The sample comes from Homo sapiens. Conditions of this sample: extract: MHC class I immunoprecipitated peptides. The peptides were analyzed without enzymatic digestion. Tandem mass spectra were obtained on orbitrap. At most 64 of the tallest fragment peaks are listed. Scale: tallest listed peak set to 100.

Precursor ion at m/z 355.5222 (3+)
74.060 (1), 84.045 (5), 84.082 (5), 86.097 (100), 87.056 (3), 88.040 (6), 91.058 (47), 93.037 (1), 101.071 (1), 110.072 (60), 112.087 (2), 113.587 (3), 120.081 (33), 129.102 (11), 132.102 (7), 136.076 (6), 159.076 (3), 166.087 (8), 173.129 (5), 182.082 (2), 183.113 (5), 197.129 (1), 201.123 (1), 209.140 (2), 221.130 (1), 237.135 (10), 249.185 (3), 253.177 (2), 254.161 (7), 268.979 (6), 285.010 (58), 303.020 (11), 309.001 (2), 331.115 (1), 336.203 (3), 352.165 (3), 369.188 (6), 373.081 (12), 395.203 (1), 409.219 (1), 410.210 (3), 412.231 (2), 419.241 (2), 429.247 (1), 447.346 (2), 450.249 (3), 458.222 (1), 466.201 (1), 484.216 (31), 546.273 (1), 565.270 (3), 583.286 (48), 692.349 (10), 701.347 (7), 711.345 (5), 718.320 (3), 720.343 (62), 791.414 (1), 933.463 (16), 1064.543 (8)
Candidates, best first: {"RPDDVHVNI": 0.99}
Molecular formula: C45H73N15O15
Calculated monoisotopic mass: 1063.5411 Da
Precursor error: +3.5 ppm
Share of listed intensity explained: 60%
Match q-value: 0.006
Observed mass: 1063.545 Da
Residues the ladder does not order: R1-P2
Peak labels: 86.097 -> imm. L/I; 87.056 -> imm. N; 88.040 -> imm. D; 110.072 -> imm. H; 112.087 -> imm. R-NH3; 132.102 -> y1; 237.135 -> b2-NH3; 254.161 -> b2; 336.203 -> internal VHV; 352.165 -> b3-NH3; 369.188 -> b3; 410.210 -> b7 2+; 450.249 -> internal VHVN; 458.222 -> b8-H2O 2+; 466.201 -> b4-H2O; 484.216 -> b4; 565.270 -> b5-H2O; 583.286 -> b5; 692.349 -> a6; 720.343 -> b6; 933.463 -> b8; 1064.543 -> precursor